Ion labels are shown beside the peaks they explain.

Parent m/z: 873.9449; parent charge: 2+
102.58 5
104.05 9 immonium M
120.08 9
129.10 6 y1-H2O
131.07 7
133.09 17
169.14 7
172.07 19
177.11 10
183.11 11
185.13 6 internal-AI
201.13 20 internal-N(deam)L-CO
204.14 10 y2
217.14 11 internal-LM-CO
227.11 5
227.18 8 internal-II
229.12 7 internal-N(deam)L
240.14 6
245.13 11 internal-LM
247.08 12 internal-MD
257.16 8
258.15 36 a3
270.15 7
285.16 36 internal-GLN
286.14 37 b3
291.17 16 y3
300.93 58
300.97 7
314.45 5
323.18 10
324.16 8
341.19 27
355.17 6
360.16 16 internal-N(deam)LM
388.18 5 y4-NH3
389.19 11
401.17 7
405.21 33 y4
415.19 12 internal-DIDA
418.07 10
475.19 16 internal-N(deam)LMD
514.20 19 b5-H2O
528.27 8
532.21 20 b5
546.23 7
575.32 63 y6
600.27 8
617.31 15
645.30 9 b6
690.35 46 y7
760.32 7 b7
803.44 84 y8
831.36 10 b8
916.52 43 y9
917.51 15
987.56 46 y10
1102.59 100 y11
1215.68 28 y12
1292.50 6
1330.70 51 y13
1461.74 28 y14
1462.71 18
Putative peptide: GN(deam)LMDIDAIIDGLNSGK 0.65

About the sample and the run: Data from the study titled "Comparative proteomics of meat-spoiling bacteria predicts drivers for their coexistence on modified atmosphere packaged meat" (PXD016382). The proteins underwent trypsin digestion. Instrument = Q Exactive HF-X; fragmentation = HCD.